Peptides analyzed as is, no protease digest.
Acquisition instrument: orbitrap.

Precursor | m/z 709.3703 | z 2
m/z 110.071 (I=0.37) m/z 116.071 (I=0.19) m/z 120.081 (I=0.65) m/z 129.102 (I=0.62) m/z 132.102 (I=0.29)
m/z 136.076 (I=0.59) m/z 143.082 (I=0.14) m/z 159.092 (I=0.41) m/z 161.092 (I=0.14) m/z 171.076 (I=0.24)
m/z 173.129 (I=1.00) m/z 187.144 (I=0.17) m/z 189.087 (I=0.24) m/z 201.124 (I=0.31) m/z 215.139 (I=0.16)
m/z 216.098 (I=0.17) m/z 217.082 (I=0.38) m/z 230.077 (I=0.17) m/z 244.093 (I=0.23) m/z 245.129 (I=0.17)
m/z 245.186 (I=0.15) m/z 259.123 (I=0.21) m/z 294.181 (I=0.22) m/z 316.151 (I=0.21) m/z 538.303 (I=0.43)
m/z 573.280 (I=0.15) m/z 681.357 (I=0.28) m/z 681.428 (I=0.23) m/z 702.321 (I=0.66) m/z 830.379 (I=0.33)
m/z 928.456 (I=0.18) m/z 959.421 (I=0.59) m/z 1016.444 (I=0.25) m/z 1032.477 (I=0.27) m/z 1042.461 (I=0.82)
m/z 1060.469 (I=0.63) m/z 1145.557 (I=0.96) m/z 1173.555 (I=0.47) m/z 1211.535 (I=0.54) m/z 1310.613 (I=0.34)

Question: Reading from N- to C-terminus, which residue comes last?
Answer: Leucine or isoleucine, i.e. L/I.

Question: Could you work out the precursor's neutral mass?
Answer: Applying (m/z − 1.00728) × 2 yields 1416.726 Da.

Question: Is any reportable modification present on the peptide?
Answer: No, none.

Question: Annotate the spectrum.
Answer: 132.10: y1 | 159.09: immonium W | 245.19: y2 | 573.28: b4 | 702.32: b5 | 830.38: b6 | 959.42: b7 | 1032.48: a8 | 1042.46: b8-H2O | 1060.47: b8 | 1145.56: a9 | 1173.56: b9

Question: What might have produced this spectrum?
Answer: REWTEQETLLL, probability 99%

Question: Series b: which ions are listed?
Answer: b4, b5, b6, b7, b8 and b9.

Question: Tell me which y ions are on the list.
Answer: y1 and y2.

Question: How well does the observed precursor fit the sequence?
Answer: The theoretical value, m/z 709.3697, yields a relative error of +0.8 ppm.